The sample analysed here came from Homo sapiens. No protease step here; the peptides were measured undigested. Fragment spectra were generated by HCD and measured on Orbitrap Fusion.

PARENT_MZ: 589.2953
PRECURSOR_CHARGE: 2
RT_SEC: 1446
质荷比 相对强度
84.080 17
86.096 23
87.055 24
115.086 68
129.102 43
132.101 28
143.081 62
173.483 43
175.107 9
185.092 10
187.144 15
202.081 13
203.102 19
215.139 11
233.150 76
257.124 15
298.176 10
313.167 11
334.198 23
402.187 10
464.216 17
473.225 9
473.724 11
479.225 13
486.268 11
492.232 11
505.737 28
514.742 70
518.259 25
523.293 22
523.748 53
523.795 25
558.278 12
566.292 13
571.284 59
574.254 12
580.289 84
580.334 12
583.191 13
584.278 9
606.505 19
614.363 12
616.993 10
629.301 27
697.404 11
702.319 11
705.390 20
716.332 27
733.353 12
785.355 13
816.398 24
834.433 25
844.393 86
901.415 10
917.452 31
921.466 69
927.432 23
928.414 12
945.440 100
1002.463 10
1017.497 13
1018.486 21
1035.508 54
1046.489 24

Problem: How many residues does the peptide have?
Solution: It contains 11 residues.

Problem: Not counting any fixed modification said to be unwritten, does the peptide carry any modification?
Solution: No modifications to list.

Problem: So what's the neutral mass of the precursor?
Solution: Neutral mass: 1176.576 Da; formula: (m/z − 1.00728) × 2.

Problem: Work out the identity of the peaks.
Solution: 132.101 (y1); 233.150 (y2); 334.198 (y3); 705.390 (y6); 834.433 (y7); 921.466 (y8); 1035.508 (y9); 518.259 (y9(2+)); 143.081 (b2); 257.124 (b3); 629.301 (b6); 716.332 (b7); 844.393 (b8); 945.440 (b9); 473.225 (b9(2+)); 1046.489 (b10); 523.748 (b10(2+)); 215.139 (y2-H2O); 1017.497 (y9-H2O); 1018.486 (y9-NH3); 927.432 (b9-H2O); 928.414 (b9-NH3); 464.216 (b9-H2O(2+)); 514.742 (b10-H2O(2+)); 115.086 (a2); 816.398 (a8); 580.289 (precursor-H2O(2+)); 175.107 (internal TT-CO); 185.092 (internal TT-H2O); 202.081 (internal NS); 203.102 (internal TT); 86.096 (immonium L/I); 87.055 (immonium N)

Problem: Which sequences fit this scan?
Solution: AANSERSQTTL
Estimated confidence: firm, 99%
Not ruled out: none found

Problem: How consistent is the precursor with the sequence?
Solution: The error is +2.2 ppm relative to the theoretical m/z of 589.2940.